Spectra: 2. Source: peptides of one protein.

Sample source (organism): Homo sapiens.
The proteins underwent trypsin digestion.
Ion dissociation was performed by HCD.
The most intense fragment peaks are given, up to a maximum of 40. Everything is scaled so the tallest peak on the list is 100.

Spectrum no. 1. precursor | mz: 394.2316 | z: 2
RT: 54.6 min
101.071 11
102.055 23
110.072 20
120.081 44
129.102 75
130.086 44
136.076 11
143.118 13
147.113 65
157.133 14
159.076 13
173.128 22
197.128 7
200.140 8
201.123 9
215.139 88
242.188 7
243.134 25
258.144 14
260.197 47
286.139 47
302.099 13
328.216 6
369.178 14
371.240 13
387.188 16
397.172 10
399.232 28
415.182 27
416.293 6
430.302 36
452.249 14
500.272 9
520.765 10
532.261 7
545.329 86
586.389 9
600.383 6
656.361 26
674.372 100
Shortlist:
#1 LEDGLIK, firm
Peaks accounted for: 147.113 is y1, 260.197 is y2, 430.302 is y4, 545.329 is y5, 674.372 is y6, 243.134 is b2, 415.182 is b4, 129.102 is y1-H2O, 130.086 is y1-NH3, 242.188 is y2-H2O, 656.361 is y6-H2O, 397.172 is b4-H2O, 215.139 is a2, 387.188 is a4, 286.139 is internal DGL, 302.099 is internal EDG, 102.055 is immonium E

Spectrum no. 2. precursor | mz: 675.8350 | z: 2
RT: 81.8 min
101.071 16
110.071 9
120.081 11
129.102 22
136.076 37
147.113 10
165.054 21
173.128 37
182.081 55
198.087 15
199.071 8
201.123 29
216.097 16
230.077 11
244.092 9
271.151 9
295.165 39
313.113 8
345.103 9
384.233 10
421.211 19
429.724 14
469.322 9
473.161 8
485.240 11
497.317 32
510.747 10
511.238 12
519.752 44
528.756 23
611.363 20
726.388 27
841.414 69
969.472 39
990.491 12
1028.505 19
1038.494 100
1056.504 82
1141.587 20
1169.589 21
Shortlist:
#1 GGRIINDDQSLY, firm
Peaks accounted for: 182.081 is y1, 295.165 is y2, 271.151 is b3, 384.233 is b4, 497.317 is b5, 611.363 is b6, 726.388 is b7, 841.414 is b8, 421.211 is b8^2, 969.472 is b9, 485.240 is b9^2, 1056.504 is b10, 528.756 is b10^2, 1169.589 is b11, 1038.494 is b10-H2O, 519.752 is b10-H2O^2, 469.322 is a5, 1028.505 is a10, 1141.587 is a11, 173.128 is internal SL-CO, 198.087 is internal QS-H2O, 201.123 is internal SL, 216.097 is internal QS, 230.077 is internal ND, 244.092 is internal DQ, 345.103 is internal NDD, 473.161 is internal NDDQ, 101.071 is immonium Q, 136.076 is immonium Y

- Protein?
  Dihydropyrimidinase-related protein 1 (CRMP1, Q14194).

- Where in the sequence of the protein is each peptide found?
  GGRIINDDQSLY (21-32), LEDGLIK (37-43).

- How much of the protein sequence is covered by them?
  Coverage 3% (19/572 residues).